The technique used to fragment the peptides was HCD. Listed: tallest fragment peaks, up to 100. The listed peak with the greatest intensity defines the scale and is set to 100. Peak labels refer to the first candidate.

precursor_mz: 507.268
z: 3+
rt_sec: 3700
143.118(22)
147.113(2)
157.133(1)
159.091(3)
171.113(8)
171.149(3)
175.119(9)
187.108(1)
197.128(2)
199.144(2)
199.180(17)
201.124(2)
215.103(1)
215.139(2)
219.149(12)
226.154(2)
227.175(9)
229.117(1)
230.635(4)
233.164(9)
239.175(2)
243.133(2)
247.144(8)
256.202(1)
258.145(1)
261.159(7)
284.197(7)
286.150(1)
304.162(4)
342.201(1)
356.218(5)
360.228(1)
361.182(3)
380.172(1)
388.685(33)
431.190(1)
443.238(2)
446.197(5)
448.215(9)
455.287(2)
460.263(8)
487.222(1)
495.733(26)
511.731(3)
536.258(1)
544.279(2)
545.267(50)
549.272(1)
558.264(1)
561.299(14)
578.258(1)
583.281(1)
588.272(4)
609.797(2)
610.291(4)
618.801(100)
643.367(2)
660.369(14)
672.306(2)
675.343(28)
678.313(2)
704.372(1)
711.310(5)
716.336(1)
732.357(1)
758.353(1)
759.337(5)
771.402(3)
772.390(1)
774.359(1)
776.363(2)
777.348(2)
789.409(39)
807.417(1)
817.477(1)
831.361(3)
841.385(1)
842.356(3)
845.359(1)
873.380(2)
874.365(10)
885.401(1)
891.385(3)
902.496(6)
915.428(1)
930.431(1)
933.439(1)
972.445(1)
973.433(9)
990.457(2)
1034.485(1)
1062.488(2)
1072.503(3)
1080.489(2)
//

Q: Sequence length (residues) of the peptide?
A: The peptide is 13 residues long.

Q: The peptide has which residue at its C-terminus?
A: Arginine, R.

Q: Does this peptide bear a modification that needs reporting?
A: No, nothing to report.

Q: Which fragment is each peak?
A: 143.12 -> a2, 171.11 -> b2, 171.15 -> int(VV-28), 175.12 -> y1, 187.11 -> int(VD-28), 199.14 -> int(VV), 199.18 -> int(LI-28), 215.10 -> int(VD), 219.15 -> int(FV-28), 227.18 -> int(LI), 230.64 -> y3^2, 233.16 -> int(IF-28), 247.14 -> int(FV), 256.20 -> a3, 261.16 -> int(IF), 284.20 -> b3, 286.15 -> y2-18, 304.16 -> y2, 360.23 -> int(IFV), 380.17 -> y6-17^2, 388.69 -> y6^2, 443.24 -> y3-17, 446.20 -> y7^2, 460.26 -> y3, 487.22 -> y8-17^2, 495.73 -> y8^2, 536.26 -> y9-18^2, 545.27 -> y9^2, 558.26 -> y4-17, 609.80 -> y10-18^2, 610.29 -> y10-17^2, 618.80 -> y10^2, 672.31 -> y5-17, 675.34 -> y11^2, 758.35 -> y6-18, 759.34 -> y6-17, 776.36 -> y6, 873.38 -> y7-18, 874.37 -> y7-17, 891.39 -> y7, 972.45 -> y8-18, 973.43 -> y8-17, 990.46 -> y8, 1072.50 -> y9-17

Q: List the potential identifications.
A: GLIFVVDSNDRER
Posterior probability: 0.99

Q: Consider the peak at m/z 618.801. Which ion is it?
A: The ion observed at m/z 618.801 is y10^2. It represents the last 10 residues (FVVDSNDRER), charge 2+.